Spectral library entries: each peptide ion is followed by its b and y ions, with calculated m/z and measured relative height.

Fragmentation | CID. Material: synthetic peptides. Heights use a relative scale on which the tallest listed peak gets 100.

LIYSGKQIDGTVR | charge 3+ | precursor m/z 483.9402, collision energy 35
175.119 1 y1
188.121 1 y3(2+)
216.632 1 y4(2+)
227.175 10 b2
274.145 1 y5(2+)
274.187 1 y2
330.687 1 y6(2+)
331.697 1 b6(2+)
375.235 1 y3
390.239 1 b3
394.717 1 y7(2+)
395.727 1 b7(2+)
432.257 3 y4
452.269 2 b8(2+)
458.764 1 y8(2+)
477.271 1 b4
509.782 2 b9(2+)
530.791 8 y10(2+)
534.292 1 b5
538.293 1 b10(2+)
547.283 4 y5
588.817 1 b11(2+)
612.323 100 y11(2+)
660.367 1 y6
662.387 1 b6
668.865 2 y12(2+)
788.426 1 y7
790.446 1 b7
903.530 1 b8
973.543 1 y9
1018.557 1 b9
1075.578 1 b10

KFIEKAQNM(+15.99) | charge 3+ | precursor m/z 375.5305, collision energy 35
166.053 39 y1
195.131 1 b3(2+)
259.652 17 b4(2+)
276.171 7 b2
280.096 60 y2
304.147 4 y5(2+)
323.700 13 b5(2+)
359.218 46 b6(2+)
389.255 18 b3
408.155 8 y3
423.248 100 b7(2+)
425.210 3 y7(2+)
479.192 14 y4
498.745 13 y8(2+)
518.297 20 b4
607.287 6 y5
646.392 2 b5
717.429 2 b6
736.329 2 y6
849.413 1 y7

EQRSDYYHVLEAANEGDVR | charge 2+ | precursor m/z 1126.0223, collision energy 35
389.214 1 y3
414.210 3 b3
446.236 5 y4
501.242 2 b4
575.278 2 y5
586.799 1 y11(2+)
616.269 38 b5
655.328 2 y12(2+)
689.321 5 y6
736.860 2 y13(2+)
746.347 3 b12(2+)
760.358 6 y7
779.332 3 b6
818.392 1 y14(2+)
831.396 30 y8
838.887 4 b14(2+)
919.421 2 y16(2+)
931.919 3 b16(2+)
942.395 15 b7
960.438 7 y9
997.472 9 y17(2+)
1038.967 11 b18(2+)
1061.501 100 y18(2+)
1073.522 26 y10
1079.454 5 b8
1172.591 4 y11
1178.522 8 b9
1291.607 9 b10
1309.650 9 y12
1420.649 20 b11
1472.713 8 y13
1491.686 3 b12
1562.723 2 b13
1635.776 54 y14
1676.766 4 b14
1750.803 2 y15
1805.809 12 b15
1837.835 3 y16
1977.857 77 b17

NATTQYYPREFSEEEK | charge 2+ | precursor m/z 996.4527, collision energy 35
287.135 1 b3
388.183 1 b4
405.198 5 y3
516.241 5 b5
534.241 4 y4
548.265 1 b9(2+)
621.273 14 y5
657.304 2 y10(2+)
679.305 9 b6
686.320 1 b11(2+)
729.836 1 b12(2+)
738.836 2 y11(2+)
768.341 13 y6
794.357 8 b13(2+)
802.865 13 y12(2+)
842.368 8 b7
853.389 32 y13(2+)
858.879 2 b14(2+)
897.384 8 y7
903.913 55 y14(2+)
923.400 6 b15(2+)
939.421 17 b8
939.431 17 y15(2+)
1053.485 6 y8
1095.522 5 b9
1150.537 100 y9
1224.564 12 b10
1313.601 49 y10
1371.633 17 b11
1458.665 13 b12
1476.664 33 y11
1587.707 21 b13
1604.723 7 y12
1705.770 7 y13
1716.750 28 b14
1806.818 3 y14
1845.793 12 b15

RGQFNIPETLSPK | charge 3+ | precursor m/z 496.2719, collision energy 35
147.113 1 y1
166.102 1 y3(2+)
214.130 1 b2
222.644 1 y4(2+)
244.166 4 y2
245.132 1 b4(2+)
273.168 1 y5(2+)
302.154 21 b5(2+)
331.198 5 y3
342.188 4 b3
358.696 77 b6(2+)
386.216 84 y7(2+)
407.222 4 b7(2+)
442.758 6 y8(2+)
444.282 3 y4
471.743 2 b8(2+)
499.779 1 y9(2+)
522.267 2 b9(2+)
545.329 4 y5
573.314 1 y10(2+)
578.809 3 b10(2+)
603.300 50 b5
622.325 10 b11(2+)
637.343 1 y11(2+)
665.854 1 y12(2+)
670.852 1 b12(2+)
674.372 5 y6
716.384 46 b6
771.425 100 y7
813.437 1 b7
884.509 1 y8
998.552 1 y9